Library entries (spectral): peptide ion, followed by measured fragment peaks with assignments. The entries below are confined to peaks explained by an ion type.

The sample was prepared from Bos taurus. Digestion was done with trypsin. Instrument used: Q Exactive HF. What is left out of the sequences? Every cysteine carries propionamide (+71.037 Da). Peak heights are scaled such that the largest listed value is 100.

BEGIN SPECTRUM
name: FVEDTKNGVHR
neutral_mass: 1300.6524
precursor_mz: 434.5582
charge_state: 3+
(102.055 4) <immonium E>
(110.071 3) <immonium H>
(112.087 2) <immonium R-NH3>
(120.081 100) <immonium F>
(175.119 26) <y1+>
(201.123 5) <VE-CO internal>
(212.139 2) <TK-H2O internal>
(219.149 68) <a2+>
(227.066 2) <ED-H2O internal>
(229.118 3) <VE internal>
(230.149 7) <TK internal>
(245.077 3) <ED internal>
(247.144 12) <b2+>
(312.178 11) <y2+>
(347.192 2) <y6-NH3++>
(355.706 7) <y6++>
(397.225 3) <y7-H2O++>
(397.721 4) <y7-NH3++>
(406.230 31) <y7++>
(411.243 2) <y3+>
(454.739 3) <y8-H2O++>
(455.232 3) <y8-NH3++>
(463.744 12) <y8++>
(468.267 16) <y4+>
(519.259 25) <y9-H2O++>
(528.265 29) <y9++>
(569.286 3) <y10-NH3++>
(577.798 17) <y10++>
(582.310 35) <y5+>
(710.410 6) <y6+>
(811.454 3) <y7+>
(926.485 3) <y8+>
END SPECTRUM
Confidence: confident

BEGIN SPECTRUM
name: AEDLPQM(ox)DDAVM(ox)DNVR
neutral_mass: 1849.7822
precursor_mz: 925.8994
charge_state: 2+
(201.087 15) <b2+>
(226.118 16) <PQ internal>
(316.114 73) <b3+>
(388.233 11) <y3+>
(603.207 15) <PQM(ox)DD internal>
(650.290 14) <y5+>
(679.806 26) <y12-CH4SO++>
(680.304 35) <y12-CH4SO++ M+1>
(711.803 100) <y12++>
(768.348 14) <y13++>
(820.395 13) <y7+>
(1050.436 14) <y9+>
(1197.496 14) <y10+>
(1358.602 31) <y12-CH4SO+>
(1422.610 12) <y12+>
(1423.602 17) <y12+ M+1>
END SPECTRUM
Confidence: confident

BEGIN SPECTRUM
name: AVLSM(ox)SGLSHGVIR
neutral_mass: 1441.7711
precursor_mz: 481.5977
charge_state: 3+
(110.072 80) <immonium H>
(143.118 100) <a2+>
(171.113 51) <b2+>
(175.119 48) <y1+>
(288.206 12) <y2+>
(444.295 16) <y4+>
(454.258 12) <y9-H2O++>
(536.787 18) <y10++>
(580.298 37) <y11++>
(636.836 17) <y12++>
(637.341 18) <y12++ M+1>
(668.380 32) <y6+>
(838.479 12) <y8+>
(925.522 30) <y9+>
END SPECTRUM
Confidence: confident

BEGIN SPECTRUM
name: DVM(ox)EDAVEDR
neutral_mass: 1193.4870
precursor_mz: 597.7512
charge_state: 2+
(84.045 33) <immonium E-H2O>
(102.055 50) <immonium E>
(175.119 95) <y1+>
(187.108 86) <a2+>
(215.102 49) <b2+>
(362.138 55) <b3+>
(419.188 58) <y3+>
(589.292 82) <y5+>
(704.319 100) <y6+>
(833.359 96) <y7+>
END SPECTRUM
Confidence: confident

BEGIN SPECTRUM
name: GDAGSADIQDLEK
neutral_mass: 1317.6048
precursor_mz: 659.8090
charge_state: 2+
(101.071 20) <immonium Q>
(102.055 42) <immonium E>
(129.066 19) <AG internal>
(129.102 35) <y1-H2O+>
(130.087 23) <y1-NH3+>
(145.061 28) <a2+>
(147.113 57) <y1+>
(159.076 23) <SA internal>
(173.055 50) <b2+>
(187.071 14) <DA internal>
(216.097 38) <a3+>
(243.135 18) <LE internal>
(244.093 56) <b3+>
(258.142 18) <y2-H2O+>
(276.155 24) <y2+>
(283.104 13) <b4-H2O+>
(301.114 25) <b4+>
(331.126 11) <DAGS internal>
(357.177 15) <DIQ internal>
(370.135 30) <b5-H2O+>
(389.238 26) <y3+>
(441.169 15) <b6-H2O+>
(504.267 40) <y4+>
(614.313 13) <y5-H2O+>
(615.297 25) <y5-NH3+>
(632.321 52) <y5+>
(745.408 76) <y6+>
(860.438 100) <y7+>
(931.470 91) <y8+>
(1018.501 54) <y9+>
(1075.522 51) <y10+>
END SPECTRUM
Confidence: confident